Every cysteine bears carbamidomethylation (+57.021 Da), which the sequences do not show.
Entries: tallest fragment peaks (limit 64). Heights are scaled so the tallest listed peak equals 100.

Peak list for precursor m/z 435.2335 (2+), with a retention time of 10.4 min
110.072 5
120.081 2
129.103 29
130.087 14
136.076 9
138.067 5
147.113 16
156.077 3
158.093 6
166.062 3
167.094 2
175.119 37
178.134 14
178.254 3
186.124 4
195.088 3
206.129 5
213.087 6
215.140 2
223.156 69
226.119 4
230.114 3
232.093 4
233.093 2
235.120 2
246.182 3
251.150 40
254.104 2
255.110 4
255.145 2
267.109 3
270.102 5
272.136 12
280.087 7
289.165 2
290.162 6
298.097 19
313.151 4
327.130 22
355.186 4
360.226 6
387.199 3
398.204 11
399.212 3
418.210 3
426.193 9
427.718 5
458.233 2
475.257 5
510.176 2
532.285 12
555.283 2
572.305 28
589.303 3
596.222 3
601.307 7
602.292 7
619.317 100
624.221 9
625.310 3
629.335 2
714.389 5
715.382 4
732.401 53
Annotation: 175.119 y1+, 289.165 y2+, 532.285 y5+, 619.317 y6+, 732.401 y7+, 251.150 b2+, 158.093 y1-NH3+, 272.136 y2-NH3+, 458.233 y4-NH3+, 601.307 y6-H2O+, 602.292 y6-NH3+, 714.389 y7-H2O+, 223.156 a2+, 232.093 internal-SGS, 110.072 H immonium
Suggested sequence: HLSGSVNR
Certainty: secure
Monoisotopic mass: 868.4515 Da; Mass error: +1.1 ppm; Explained intensity: 53%; Backbone bonds with an ion: 5 of 7; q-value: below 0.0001; Precursor neutral mass: 868.452 Da

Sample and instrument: organism=Moorella thermoacetica ATCC 39073. Conditions of this sample: strain: ATCC 39073. The enzyme used for digestion was trypsin. Fragmentation was carried out by HCD, with Orbitrap Fusion Lumos as the instrument.